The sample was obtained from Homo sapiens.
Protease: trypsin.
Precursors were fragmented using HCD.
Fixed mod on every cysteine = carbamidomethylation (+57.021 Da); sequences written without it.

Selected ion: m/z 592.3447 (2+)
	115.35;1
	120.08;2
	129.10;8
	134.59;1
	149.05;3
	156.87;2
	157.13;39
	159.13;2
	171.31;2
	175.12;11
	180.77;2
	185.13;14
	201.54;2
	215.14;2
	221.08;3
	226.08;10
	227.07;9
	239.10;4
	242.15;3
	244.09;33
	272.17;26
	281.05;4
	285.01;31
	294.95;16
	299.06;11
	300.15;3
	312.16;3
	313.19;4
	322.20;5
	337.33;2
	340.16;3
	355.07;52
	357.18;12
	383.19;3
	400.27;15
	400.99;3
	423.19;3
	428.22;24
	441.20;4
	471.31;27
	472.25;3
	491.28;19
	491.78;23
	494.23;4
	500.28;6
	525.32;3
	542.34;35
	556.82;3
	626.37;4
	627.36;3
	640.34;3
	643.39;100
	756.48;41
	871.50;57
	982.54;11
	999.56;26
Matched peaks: 175.12: y1+ +R, 272.17: y2+ +P, 400.27: y3+ +K, 471.31: y4+ +A, 542.34: y5+ +A, 643.39: y6+ +T, 322.20: y6++, 756.48: y7+ +I, 871.50: y8+ +D, 999.56: y9+ +Q, 500.28: y9++, 556.82: y10++ +L, 185.13: b2+ +AL, 313.19: b3+ +Q, 428.22: b4+ +D, 525.32: y5-NH3+, 626.37: y6-NH3+, 982.54: y9-NH3+, 491.28: y9-H2O++, 491.78: y9-NH3++, 157.13: a2+, 215.14: int. IT, 242.15: int. LQ, 244.09: int. QD, 357.18: int. LQD
Putative peptide: ALQDITAAKPR [99%]
Elemental formula: C51H90N16O16
Calculated monoisotopic mass: 1182.6721 Da
Mass error: +2.3 ppm
Bond coverage: 10 of 10
Protein match: Filensin (BFSP1, Q12934)
Protein's organism: Homo sapiens
Precursor neutral mass: 1182.675 Da
Stretches of unproven order: none